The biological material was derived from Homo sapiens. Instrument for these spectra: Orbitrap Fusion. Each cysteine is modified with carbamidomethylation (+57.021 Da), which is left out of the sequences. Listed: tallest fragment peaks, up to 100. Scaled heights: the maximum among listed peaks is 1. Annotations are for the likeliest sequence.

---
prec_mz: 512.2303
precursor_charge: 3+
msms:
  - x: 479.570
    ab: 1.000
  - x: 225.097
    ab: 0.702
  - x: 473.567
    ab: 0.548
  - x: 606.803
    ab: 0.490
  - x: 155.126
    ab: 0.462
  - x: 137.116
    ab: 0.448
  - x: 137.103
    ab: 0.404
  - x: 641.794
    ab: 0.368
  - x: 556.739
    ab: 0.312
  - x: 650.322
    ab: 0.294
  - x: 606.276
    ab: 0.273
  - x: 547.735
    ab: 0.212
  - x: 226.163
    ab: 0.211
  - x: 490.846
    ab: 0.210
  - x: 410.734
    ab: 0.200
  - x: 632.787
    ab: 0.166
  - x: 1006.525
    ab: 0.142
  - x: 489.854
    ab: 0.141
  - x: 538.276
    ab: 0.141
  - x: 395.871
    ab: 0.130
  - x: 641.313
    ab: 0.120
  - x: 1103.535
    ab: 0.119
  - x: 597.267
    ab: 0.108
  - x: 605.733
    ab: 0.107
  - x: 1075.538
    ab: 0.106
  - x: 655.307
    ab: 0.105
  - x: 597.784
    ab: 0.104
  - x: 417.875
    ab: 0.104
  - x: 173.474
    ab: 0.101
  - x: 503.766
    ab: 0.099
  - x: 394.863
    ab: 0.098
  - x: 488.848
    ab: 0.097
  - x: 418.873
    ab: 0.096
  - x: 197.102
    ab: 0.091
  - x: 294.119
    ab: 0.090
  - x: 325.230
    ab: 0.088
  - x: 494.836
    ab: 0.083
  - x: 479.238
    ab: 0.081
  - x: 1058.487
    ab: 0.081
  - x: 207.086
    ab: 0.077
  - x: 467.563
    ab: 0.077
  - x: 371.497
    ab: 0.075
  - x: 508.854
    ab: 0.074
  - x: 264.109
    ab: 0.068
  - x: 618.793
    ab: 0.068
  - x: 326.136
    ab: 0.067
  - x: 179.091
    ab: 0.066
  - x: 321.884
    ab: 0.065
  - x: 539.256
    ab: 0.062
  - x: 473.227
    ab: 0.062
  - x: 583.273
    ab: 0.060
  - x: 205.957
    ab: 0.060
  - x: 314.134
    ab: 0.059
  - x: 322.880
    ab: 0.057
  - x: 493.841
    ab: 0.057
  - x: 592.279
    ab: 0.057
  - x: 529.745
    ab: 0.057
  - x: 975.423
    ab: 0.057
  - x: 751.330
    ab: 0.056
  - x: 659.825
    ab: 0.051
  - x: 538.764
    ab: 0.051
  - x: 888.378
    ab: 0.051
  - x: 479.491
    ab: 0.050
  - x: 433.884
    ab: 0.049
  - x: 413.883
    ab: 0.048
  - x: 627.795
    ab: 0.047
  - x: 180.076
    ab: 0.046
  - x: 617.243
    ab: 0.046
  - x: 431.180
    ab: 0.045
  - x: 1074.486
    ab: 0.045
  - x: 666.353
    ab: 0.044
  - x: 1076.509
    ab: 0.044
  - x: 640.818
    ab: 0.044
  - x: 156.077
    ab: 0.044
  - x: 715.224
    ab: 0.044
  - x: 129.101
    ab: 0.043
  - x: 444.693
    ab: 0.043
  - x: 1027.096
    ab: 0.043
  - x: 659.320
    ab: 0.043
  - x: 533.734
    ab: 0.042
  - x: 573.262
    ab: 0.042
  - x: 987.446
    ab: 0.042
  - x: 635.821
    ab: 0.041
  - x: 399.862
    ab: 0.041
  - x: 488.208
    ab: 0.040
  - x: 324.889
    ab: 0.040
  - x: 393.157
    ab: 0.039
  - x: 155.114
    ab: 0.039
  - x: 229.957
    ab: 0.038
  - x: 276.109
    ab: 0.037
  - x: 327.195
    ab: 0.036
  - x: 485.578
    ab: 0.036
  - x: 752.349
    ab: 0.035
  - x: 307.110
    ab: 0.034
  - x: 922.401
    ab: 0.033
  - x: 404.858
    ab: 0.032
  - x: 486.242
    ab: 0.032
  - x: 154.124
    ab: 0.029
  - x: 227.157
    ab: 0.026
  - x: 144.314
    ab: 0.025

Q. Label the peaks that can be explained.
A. 155.126 (y1) | 226.163 (y2) | 325.230 (y3) | 410.734 (y7(2+)) | 1006.525 (y9) | 503.766 (y9(2+)) | 225.097 (b2) | 715.224 (b6) | 605.733 (b10(2+)) | 137.116 (y1-H2O) | 1075.538 (y10-H3PO4) | 538.276 (y10-H3PO4(2+)) | 606.803 (y11-H3PO4(2+)) | 650.322 (y12-H3PO4(2+)) | 207.086 (b2-H2O) | 431.180 (b4-H3PO4) | 617.243 (b6-H3PO4) | 556.739 (b10-H3PO4(2+)) | 606.276 (b11-H3PO4(2+)) | 641.794 (b12-H3PO4(2+)) | 197.102 (a2) | 479.570 (p-H3PO4(3+))

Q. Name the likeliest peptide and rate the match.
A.
1. HSHS(ph)GEER(+10)AEVAK(+8) (prob. 0.99)

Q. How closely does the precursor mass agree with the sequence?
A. m/z (calc) = 512.2303; error = -0.1 ppm.

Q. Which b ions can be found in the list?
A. b2, b6 and b10.

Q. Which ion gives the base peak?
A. The peak at m/z 479.570 comes from p-H3PO4(3+), that is, the whole peptide after loss of phosphoric acid.